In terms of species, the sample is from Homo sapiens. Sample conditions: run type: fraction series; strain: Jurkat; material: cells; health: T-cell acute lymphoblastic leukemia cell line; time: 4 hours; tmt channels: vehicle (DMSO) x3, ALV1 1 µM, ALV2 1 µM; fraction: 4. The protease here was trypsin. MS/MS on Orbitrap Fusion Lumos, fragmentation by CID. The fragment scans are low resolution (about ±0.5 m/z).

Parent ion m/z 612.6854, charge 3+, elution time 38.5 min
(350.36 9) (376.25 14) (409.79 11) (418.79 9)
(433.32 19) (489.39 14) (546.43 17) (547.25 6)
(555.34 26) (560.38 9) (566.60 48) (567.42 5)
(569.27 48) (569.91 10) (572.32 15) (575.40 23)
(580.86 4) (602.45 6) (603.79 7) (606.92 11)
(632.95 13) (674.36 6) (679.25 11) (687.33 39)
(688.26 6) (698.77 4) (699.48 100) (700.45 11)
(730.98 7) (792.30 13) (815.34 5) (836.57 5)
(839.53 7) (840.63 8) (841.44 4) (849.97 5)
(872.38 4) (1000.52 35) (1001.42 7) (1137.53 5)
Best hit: [TMT6plex]-GVADDQGQHPLLK[TMT6plex], 99%
Modifications: a TMT 6/10/11-plex tag on the N-terminus and a TMT 6/10/11-plex tag on K13; Monoisotopic mass: 1835.0307 Da; Precursor error: +2.0 ppm; Bond coverage: 9 of 12; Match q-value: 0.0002; Protein match: ATR-interacting protein (ATRIP, Q8WXE1); Measured neutral mass: 1835.034 Da; Order not shown by the fragments: G1-D4
Ion assignments: 350.36 (y4^2), 376.25 (y1), 418.79 (y5^2), 489.39 (y2), 555.34 (b4-17), 560.38 (b9-18^2), 569.27 (b9^2), 572.32 (b4), 575.40 (y8^2), 602.45 (y3), 606.92 (parent-18^3), 632.95 (y9^2), 674.36 (b11^2), 687.33 (b5), 688.26 (b5 M+1), 699.48 (y4), 700.45 (y4 M+1), 730.98 (b12^2), 815.34 (b6), 836.57 (y5), 872.38 (b7), 1000.52 (b8), 1001.42 (b8 M+1), 1137.53 (b9)